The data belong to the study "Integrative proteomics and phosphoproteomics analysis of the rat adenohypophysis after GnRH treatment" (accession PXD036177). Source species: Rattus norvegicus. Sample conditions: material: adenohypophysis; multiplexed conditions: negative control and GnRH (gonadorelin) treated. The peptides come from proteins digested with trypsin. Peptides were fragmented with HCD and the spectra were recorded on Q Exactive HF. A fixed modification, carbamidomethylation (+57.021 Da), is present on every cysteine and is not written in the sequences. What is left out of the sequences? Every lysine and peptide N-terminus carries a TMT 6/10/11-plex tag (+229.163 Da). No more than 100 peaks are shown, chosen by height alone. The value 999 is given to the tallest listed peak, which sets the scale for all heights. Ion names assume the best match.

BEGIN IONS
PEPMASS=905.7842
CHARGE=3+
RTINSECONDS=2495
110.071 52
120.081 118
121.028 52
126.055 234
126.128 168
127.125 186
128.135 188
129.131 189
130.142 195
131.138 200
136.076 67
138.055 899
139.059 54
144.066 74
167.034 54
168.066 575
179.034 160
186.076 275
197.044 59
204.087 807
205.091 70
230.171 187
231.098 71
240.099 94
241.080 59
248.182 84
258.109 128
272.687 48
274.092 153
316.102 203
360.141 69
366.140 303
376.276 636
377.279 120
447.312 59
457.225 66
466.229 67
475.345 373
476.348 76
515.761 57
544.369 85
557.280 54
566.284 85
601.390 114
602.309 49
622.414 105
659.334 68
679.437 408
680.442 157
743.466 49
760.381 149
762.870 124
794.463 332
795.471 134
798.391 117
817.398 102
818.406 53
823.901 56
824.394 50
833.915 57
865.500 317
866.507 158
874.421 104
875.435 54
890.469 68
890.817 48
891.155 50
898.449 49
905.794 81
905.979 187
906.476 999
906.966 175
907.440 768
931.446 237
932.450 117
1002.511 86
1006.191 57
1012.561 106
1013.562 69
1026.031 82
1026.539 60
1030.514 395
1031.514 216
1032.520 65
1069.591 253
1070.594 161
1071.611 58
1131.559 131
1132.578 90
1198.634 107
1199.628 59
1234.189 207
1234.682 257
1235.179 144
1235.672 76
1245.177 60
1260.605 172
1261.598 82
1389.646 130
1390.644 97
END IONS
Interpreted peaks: y1 +K = 376.276, y2 +V = 475.345, y3 +F = 622.414, y4 +G = 679.437, y5 +D = 794.463, y6 +A = 865.500, y7 +F = 1012.561, y8 +G = 1069.591, y9 +E = 1198.634, b6 = 602.309, b7 +G = 659.334, b8 +T = 760.381, b9 +G = 817.398, b10 +G = 874.421, b11 +G = 931.446, b12 +V = 1030.514, b13 +T = 1131.559, b14 +E = 1260.605, b15 +E = 1389.646, int TEE = 360.141, imm F = 120.081, intact tag = 230.171, reporter ion = 126.128, reporter ion = 127.125, reporter ion = 128.135, reporter ion = 129.131, reporter ion = 130.142, reporter ion = 131.138, y1 isotope = 377.279, y2 isotope = 476.348, y4 isotope = 680.442, y5 isotope = 795.471, b9 isotope = 818.406, y6 isotope = 866.507, b11 isotope = 932.450, y7 isotope = 1013.562, b12 isotope = 1031.514, b12 2nd isotope = 1032.520, y8 isotope = 1070.594, y9 isotope = 1199.628, b15 isotope = 1390.644
Peptide candidates:
* GGGSGGGTGGGVTEEQEGFADGFVK, probability 0.99
Modified residues: only the fixed ones | Backbone bonds with an ion: 19 of 24 | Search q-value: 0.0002 | Species: Rattus norvegicus | Measured neutral mass: 2714.331 Da